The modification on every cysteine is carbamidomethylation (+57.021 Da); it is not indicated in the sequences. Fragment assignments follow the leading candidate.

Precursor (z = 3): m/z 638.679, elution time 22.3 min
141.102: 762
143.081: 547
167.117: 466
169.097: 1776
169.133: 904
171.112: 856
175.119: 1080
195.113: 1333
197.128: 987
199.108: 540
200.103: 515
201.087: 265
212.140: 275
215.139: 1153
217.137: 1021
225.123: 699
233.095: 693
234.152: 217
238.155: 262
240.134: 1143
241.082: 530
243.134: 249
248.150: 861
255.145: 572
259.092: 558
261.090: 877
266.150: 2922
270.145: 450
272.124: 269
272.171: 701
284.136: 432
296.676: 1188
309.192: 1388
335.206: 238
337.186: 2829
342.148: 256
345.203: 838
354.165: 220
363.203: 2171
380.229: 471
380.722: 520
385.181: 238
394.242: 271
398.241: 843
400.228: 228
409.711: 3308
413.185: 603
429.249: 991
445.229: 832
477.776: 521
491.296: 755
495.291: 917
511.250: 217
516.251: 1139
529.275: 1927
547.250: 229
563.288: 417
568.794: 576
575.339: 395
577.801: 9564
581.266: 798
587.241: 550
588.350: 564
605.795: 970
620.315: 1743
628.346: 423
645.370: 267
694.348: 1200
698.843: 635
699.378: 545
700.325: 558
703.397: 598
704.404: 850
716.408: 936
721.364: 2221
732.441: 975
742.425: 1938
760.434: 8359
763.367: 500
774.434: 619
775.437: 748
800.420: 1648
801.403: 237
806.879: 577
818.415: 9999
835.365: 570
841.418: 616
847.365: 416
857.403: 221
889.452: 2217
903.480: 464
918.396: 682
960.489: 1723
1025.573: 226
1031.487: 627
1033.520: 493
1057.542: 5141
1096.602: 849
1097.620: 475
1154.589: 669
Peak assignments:
y1: 175.119
y2: 272.171
y3: 400.228
y4: 563.288
y5: 620.315
y6: 721.364
y7: 818.415
y7 2+: 409.711
y8: 889.452
y8 2+: 445.229
y9: 960.489
y10: 1057.542
y10 2+: 529.275
y11: 1154.589
y11 2+: 577.801
b4: 398.241
b5: 495.291
b5 2+: 248.150
b6 2+: 296.676
b7 2+: 345.203
b8: 760.434
b8 2+: 380.722
b9 2+: 429.249
b10 2+: 477.776
b11: 1025.573
y2-NH3: 255.145
y11-H2O 2+: 568.794
b4-H2O: 380.229
b8-H2O: 742.425
a8: 732.441
internal-PA-CO: 141.102
internal-AA: 143.081
internal-PP-CO: 167.117
internal-PA: 169.097
internal-TP-CO: 171.112
internal-PP: 195.113
internal-TP: 199.108
internal-PAA: 240.134
internal-PPA: 266.150
internal-PAT: 270.145
internal-APPA: 337.186
internal-PPPA: 363.203
internal-PTGYQ: 547.250
Top candidate: KPATPPPAPPAAPTGYQPR, 99%
Mods: none | Molecular formula: C88H136N24O24 | Calculated mass: 1913.0159 Da | Explained intensity: 69% | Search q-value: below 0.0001 | Source protein: Peptidase, M16 family (CCNA_03699, A0A0H3CC94) | Location: 717-735 | Taxon: Caulobacter vibrioides | Neutral mass: 1913.015 Da | Stretches of unproven order: K1-T4

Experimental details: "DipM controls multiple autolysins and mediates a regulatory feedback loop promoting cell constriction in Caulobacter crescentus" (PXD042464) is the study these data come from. The sample is from Caulobacter vibrioides. Sample details: strain: NA1000 derivative; material: cells; extract: anti-FLAG co-immunoprecipitation after formaldehyde crosslinking. Protein digestion was performed with trypsin. MS instrument: Q Exactive Plus | fragmentation: HCD.